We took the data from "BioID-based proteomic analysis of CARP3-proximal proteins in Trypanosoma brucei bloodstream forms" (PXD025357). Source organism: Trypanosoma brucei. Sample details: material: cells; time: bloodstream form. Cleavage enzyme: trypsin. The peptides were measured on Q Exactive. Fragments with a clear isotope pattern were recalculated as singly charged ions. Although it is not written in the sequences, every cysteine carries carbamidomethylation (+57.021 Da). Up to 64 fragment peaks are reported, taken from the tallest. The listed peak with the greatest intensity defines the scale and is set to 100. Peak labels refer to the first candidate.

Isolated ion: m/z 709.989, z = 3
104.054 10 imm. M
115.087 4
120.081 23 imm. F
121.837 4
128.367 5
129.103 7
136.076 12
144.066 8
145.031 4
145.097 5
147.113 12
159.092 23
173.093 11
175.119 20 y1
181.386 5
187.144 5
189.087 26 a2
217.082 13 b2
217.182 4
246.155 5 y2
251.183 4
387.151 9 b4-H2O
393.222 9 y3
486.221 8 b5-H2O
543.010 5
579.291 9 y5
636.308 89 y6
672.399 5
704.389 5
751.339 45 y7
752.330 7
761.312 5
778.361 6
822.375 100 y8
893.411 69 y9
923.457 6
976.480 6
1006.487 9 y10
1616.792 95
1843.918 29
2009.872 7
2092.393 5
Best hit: DTSTVEDVMGSLAADGGEFAR (99%)
Calculated mass: 2126.9426 Da
Matched intensity: 60%
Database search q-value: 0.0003
Species: Trypanosoma brucei